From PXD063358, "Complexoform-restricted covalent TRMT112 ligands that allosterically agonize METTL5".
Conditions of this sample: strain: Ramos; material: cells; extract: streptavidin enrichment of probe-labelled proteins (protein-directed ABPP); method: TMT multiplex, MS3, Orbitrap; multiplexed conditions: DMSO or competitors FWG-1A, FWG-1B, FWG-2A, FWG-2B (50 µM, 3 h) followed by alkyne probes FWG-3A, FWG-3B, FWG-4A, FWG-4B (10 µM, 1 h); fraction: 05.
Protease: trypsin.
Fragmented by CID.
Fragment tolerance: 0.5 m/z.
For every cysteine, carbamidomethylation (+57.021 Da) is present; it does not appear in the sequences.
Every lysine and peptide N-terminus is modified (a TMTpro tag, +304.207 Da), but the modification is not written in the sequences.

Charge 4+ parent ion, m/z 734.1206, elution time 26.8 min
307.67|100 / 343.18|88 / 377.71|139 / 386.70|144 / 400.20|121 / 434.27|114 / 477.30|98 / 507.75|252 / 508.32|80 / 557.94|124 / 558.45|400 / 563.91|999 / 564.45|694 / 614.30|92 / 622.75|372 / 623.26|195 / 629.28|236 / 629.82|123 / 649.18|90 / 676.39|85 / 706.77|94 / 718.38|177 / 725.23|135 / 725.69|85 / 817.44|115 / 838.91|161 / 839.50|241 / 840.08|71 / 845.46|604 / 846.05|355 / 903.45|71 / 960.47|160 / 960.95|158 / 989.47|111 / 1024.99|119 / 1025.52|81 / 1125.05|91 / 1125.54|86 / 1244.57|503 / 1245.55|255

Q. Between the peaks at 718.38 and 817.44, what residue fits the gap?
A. Difference 99.06, in line with valine (V) (residue mass 99.07).

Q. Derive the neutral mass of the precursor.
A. Result 2932.453 Da; calc: (m/z − 1.00728) × 4.

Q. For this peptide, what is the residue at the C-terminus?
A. R, that is, arginine.

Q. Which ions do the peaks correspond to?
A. y_4 400.20, y_6 +SA 558.45, y_7 +C 718.38, y_8 +V 817.44, y_10 +GD 989.47, y_13 +PGT 1244.57, y_13^2 622.75, y_14^2 +K 838.91, y_15^2 +E 903.45, y_16^2 +N 960.47, y_17^2 +E 1024.99, y_19^2 +SL 1125.05, b_2 +GD 477.30, b_3 +H 614.30, b_3^2 307.67, b_4^2 +A 343.18, b_5^2 +S 386.70, b_7^2 +LE 507.75, b_9^2 +NE 629.28, b_13^3 649.18, b_10^2 or b_19^3 845.46, y_13 isotope 1245.55

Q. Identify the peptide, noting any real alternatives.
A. GDHASLENEKPGTGDVCSAPAGR
Certainty: 0.99

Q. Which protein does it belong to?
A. Raftlin (RFTN1, Q14699), residues 195 to 217.

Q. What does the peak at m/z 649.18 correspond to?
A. m/z 649.18, ion b_13^3, the first 13 residues (GDHASLENEKPGT), charge 3+.

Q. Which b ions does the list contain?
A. b2, b3, b4, b5, b7, b9 and b13.

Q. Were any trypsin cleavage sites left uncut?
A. Missed cleavages: none.